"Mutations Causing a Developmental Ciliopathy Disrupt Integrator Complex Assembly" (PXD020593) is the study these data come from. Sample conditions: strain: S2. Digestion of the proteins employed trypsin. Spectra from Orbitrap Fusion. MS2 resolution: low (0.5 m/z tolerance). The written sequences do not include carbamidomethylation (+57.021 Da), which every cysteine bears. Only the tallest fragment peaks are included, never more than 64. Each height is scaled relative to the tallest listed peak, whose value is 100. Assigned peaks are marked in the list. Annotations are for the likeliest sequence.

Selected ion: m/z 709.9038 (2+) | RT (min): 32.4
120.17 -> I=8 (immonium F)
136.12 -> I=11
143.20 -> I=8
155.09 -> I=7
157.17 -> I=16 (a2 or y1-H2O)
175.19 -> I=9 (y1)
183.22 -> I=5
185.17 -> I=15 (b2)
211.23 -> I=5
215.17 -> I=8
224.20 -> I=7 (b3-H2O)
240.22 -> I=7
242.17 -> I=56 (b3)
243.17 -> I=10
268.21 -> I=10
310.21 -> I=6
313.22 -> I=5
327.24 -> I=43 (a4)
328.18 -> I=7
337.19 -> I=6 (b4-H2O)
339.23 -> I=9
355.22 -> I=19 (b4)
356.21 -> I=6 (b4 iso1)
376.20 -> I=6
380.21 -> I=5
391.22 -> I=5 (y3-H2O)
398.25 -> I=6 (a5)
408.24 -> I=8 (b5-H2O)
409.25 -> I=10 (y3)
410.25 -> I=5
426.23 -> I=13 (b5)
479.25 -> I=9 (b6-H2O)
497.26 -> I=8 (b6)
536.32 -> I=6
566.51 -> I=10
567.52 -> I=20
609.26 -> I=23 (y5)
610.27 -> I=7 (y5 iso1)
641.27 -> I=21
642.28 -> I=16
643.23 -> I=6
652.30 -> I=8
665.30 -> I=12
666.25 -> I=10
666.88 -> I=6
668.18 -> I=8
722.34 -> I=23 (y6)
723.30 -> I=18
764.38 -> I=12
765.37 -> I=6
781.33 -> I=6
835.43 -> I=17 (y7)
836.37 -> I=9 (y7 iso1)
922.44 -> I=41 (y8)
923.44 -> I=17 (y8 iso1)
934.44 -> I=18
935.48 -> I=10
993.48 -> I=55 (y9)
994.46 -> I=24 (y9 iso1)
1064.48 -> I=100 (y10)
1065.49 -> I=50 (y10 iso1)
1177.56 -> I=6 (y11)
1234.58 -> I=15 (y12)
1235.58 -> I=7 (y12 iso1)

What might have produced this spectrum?
SPGIAASLLSISFR, confident

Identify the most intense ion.
At m/z 1064.48: y10, corresponding to the last 10 residues (AASLLSISFR), charge 1+.

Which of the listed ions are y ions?
y1, y3, y5, y6, y7, y8, y9, y10, y11 and y12.

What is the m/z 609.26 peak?
The peak at m/z 609.26 comes from y5, that is, the last 5 residues (SISFR), charge 1+.